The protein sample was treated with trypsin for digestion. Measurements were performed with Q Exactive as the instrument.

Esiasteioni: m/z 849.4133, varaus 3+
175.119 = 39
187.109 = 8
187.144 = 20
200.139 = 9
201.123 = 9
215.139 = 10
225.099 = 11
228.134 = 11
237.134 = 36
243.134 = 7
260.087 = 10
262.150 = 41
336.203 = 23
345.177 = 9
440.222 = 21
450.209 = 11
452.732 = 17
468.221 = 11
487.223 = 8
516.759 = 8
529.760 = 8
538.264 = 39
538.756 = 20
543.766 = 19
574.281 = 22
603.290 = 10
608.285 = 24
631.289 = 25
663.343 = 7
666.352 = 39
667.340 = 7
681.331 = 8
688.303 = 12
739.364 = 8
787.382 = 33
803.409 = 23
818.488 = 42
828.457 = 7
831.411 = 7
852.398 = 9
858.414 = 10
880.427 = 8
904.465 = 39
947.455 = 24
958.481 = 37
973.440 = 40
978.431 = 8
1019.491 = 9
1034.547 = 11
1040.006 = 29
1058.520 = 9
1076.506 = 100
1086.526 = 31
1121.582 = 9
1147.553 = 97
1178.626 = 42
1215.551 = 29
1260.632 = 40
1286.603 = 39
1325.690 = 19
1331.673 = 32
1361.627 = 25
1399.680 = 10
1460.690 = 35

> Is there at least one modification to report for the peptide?
The answer is no.

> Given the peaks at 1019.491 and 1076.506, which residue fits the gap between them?
The peaks are 57.015 apart, matching glycine (G) with residue mass 57.021.

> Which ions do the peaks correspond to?
- 175.12: y1
- 187.11: int. VS
- 215.14: int. LE-28
- 225.10: int. SH
- 228.13: int. GVA
- 243.13: int. LE
- 262.15: y2
- 440.22: a5
- 450.21: b5-18
- 452.73: y7(2+)
- 468.22: b5
- 487.22: b10(2+)
- 529.76: y9-18(2+)
- 538.26: y4
- 538.76: y9(2+)
- 543.77: b11(2+)
- 574.28: y10(2+)
- 603.29: a6
- 608.29: b12(2+)
- 631.29: b6
- 666.35: y5
- 688.30: b7
- 787.38: b8
- 803.41: y6
- 858.41: b9
- 880.43: y16(2+)
- 904.47: y7
- 958.48: y18(2+)
- 973.44: b10
- 1019.49: y8
- 1040.01: y19(2+)
- 1058.52: y9-18
- 1076.51: y9
- 1086.53: b11
- 1147.55: y10
- 1215.55: b12
- 1260.63: y11
- 1286.60: b13
- 1331.67: y12
- 1399.68: b14
- 1460.69: y13

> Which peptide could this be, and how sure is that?
1. SGVSHYGVADLEALAGDTHKFESR (prob. 99%)